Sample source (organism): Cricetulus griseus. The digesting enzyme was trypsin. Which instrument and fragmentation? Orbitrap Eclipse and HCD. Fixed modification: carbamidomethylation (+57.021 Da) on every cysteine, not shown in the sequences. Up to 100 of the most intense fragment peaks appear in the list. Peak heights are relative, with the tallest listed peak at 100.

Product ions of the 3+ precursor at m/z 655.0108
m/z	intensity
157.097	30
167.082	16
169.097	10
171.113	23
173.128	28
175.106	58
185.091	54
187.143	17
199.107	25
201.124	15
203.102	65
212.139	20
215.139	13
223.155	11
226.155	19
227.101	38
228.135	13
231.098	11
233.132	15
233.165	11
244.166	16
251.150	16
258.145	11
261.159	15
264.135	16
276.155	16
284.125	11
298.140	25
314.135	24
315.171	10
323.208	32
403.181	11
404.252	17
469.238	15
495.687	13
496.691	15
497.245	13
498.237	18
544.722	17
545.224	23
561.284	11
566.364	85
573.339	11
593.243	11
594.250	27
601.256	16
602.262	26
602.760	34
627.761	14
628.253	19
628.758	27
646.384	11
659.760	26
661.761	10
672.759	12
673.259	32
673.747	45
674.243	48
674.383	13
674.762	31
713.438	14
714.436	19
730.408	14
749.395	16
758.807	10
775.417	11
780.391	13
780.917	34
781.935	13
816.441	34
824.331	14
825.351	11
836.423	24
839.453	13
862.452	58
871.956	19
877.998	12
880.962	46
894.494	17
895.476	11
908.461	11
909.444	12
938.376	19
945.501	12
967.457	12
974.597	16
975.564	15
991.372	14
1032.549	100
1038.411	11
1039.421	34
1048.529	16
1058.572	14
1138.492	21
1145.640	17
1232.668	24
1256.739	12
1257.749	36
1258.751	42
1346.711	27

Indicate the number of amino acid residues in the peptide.
Residues: 18.

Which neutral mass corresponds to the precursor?
Using (m/z − 1.00728) × 3, the mass is 1962.011 Da.

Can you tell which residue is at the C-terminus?
Lysine, i.e. K.

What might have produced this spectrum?
TTEATLNSLGISEELKEK
Confidence: confident, 99%

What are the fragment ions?
* 175.106 = a_2
* 185.091 = b_2-H2O
* 203.102 = b_2
* 258.145 = y_2-H2O
* 276.155 = y_2
* 314.135 = b_3-H2O
* 403.181 = b_4
* 404.252 = y_3
* 730.408 = y_13++
* 775.417 = y_6
* 780.917 = y_14++
* 816.441 = y_15++
* 862.452 = y_7
* 871.956 = y_16-H2O++
* 880.962 = y_16++
* 1032.549 = y_9
* 1145.640 = y_10
* 1232.668 = y_11
* 1346.711 = y_12

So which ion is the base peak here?
The ion at m/z 1032.549 is y_9, corresponding to the last 9 residues (GISEELKEK), charge 1+.

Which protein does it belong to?
Tyrosine-protein kinase receptor UFO (Axl, A0A9J7GHS8), residues 502 to 519; the same sequence is also encoded elsewhere (other genes: 2).

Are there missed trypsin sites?
Yes, 1; the enzyme did not cut after K16.